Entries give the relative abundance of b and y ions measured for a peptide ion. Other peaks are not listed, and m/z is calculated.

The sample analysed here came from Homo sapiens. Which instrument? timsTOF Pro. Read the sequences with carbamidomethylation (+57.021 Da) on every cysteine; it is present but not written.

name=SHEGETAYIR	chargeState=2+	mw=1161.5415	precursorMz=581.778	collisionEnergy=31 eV
peak_mz    Int.       Ion
225.098    304        b2
288.203    130        y2
354.141    384        b3
411.162    108        b4
451.266    160        y3
522.303    201        y4
540.205    163        b5
623.351    248        y5
641.253    141        b6
712.290    130        b7
752.394    212        y6
809.415    340        y7
875.353    30         b8
938.458    999        y8
988.437    61         b9

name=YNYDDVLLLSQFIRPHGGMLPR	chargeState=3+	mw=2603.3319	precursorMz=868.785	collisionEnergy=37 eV
peak_mz    Int.       Ion
278.114    198        b2
432.729    340        y8^2
510.780    404        y9^2
556.204    255        b4
640.856    170        y11^2
748.401    340        y13^2
770.299    113        b6
804.943    298        y14^2
861.485    78         y15^2
864.451    326        y8
870.951    347        b14^2
883.383    227        b7
918.027    453        y16^2
967.561    71         y17^2
1025.075   298        y18^2
1082.588   999        y19^2
1164.120   312        y20^2
1221.142   78         y21^2

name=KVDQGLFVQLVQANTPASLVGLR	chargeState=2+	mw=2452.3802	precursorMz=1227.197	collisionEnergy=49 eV
peak_mz    Int.       Ion
343.198    299        b3
345.224    54         y3
444.293    215        y4
528.278    201        b5
641.362    171        b6
788.430    73         b7
812.499    333        y8
887.499    54         b8
913.547    64         y9
1015.557   157        b9
1027.589   196        y10
1226.685   132        y12
1227.710   999        b11
1355.768   54         b12

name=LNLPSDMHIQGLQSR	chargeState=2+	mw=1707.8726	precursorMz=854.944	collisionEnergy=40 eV
peak_mz    Int.       Ion
228.134    999        b2
560.315    760        y5
688.374    835        y6
771.371    388        b7
801.458    432        y7
908.429    418        b8
938.517    820        y8
1069.557   298        y9
1184.584   298        y10

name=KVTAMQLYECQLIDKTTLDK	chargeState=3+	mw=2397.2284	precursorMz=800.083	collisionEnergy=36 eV
peak_mz    Int.       Ion
329.218    143        b3
353.211    999        y6^2
375.224    557        y3
476.271    599        y4
523.808    614        y9^2
531.296    342        b5
577.319    442        y5
587.838    143        y10^2
659.354    714        b6
667.853    143        y11^2
676.820    671        b11^2
705.414    385        y6
732.374    457        y12^2
772.439    314        b7
813.906    371        y13^2
820.441    842        y7
870.448    371        y14^2
933.525    357        y8
934.477    699        y15^2
1035.516   614        y17^2
1064.545   856        b9
1086.040   428        y18^2
1126.569   657        b19^2
1135.574   699        y19^2
1352.634   143        b11

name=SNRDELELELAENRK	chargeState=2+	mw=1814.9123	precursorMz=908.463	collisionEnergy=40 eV
peak_mz    Int.       Ion
417.257    698        y3
546.299    999        y4
602.253    890        b5
617.337    602        y5
730.421    630        y6
972.547    753        y8
1086.506   547        b9
1101.590   561        y9

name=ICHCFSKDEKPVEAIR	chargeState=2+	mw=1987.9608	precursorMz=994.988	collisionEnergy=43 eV
peak_mz    Int.       Ion
274.122    391        b2
411.181    652        b3
571.212    927        b4
587.351    956        y5
684.404    174        y6
718.280    999        b5
805.312    348        b6
812.499    753        y7
941.541    536        y8
1048.434   174        b8
1271.695   304        y11
1305.571   449        b10

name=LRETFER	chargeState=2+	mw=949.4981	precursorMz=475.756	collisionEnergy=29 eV
peak_mz    Int.       Ion
270.192    195        b2
304.162    380        y2
399.235    316        b3
451.230    225        y3
500.283    420        b4
552.278    216        y4
647.351    337        b5
681.320    999        y5
776.394    156        b6